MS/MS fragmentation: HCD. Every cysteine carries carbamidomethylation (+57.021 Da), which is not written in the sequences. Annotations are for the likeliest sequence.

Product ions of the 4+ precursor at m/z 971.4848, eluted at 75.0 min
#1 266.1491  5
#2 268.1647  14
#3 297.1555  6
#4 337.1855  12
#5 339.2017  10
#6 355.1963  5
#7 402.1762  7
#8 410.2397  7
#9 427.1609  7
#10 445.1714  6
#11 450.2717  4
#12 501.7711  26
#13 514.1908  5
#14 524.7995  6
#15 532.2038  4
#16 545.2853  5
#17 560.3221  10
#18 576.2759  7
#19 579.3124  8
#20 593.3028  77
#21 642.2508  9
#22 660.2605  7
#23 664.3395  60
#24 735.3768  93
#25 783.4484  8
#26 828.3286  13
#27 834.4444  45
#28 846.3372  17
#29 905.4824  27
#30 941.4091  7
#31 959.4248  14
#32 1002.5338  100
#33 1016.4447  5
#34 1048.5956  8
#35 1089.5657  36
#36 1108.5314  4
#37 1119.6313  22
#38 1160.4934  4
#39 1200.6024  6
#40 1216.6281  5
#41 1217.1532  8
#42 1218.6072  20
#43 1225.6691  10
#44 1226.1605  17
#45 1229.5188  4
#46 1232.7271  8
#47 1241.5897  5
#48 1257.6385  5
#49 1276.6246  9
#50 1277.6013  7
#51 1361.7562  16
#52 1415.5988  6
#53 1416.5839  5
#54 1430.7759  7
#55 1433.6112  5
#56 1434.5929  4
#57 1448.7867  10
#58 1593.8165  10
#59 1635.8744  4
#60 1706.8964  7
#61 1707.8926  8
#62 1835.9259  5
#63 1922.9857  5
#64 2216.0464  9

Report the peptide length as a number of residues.
It has 36 residues.

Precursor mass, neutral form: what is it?
Subtract 1.00728 from the m/z and multiply the result by 4: 3881.910 Da.

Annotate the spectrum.
int(PPA) = 266.1491; int(PAV) = 268.1647; y5++ = 297.1555; int(PPAA) = 337.1855; int(PAVA) = 339.2017; int(SPAV) = 355.1963; int(WSQ) = 402.1762; int(PAVAA) = 410.2397; b3-H2O+ = 427.1609; b3+ = 445.1714; int(PPAAI) = 450.2717; y10++ = 501.7711; b4-H2O+ = 514.1908; b4+ = 532.2038; y11++ = 545.2853; y5-NH3+ = 576.2759; int(PPAAIE) = 579.3124; y5+ = 593.3028; b5-H2O+ = 642.2508; b5+ = 660.2605; y6+ = 664.3395; y7+ = 735.3768; b6-H2O+ = 828.3286; y8+ = 834.4444; b6+ = 846.3372; y9+ = 905.4824; b7-H2O+ = 941.4091; b7+ = 959.4248; y10+ = 1002.5338; b8+ = 1016.4447; y11+ = 1089.5657; b19++ = 1108.5314; b10+ = 1160.4934; y12-H2O+ = 1200.6024; y24-NH3++ = 1217.1532; y12+ = 1218.6072; y24++ = 1225.6691; y24++ isotope = 1226.1605; b11-H2O+ = 1229.5188; b23++ = 1276.6246; b12-H2O+ = 1415.5988; b12-NH3+ = 1416.5839; b12+ = 1433.6112; b19+ = 2216.0464

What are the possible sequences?
  EEWSQWLGGSSWPGYVRPLPPAAIESPAVAAPAYSR: 99%

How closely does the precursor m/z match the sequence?
The calculated m/z comes out at 971.4864, for an error of -1.7 ppm.

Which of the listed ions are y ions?
y5, y6, y7, y8, y9, y10, y11, y12 and y24.

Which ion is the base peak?
The signal at m/z 1002.5338 corresponds to y10+, namely the last 10 residues (PAVAAPAYSR), charge 1+.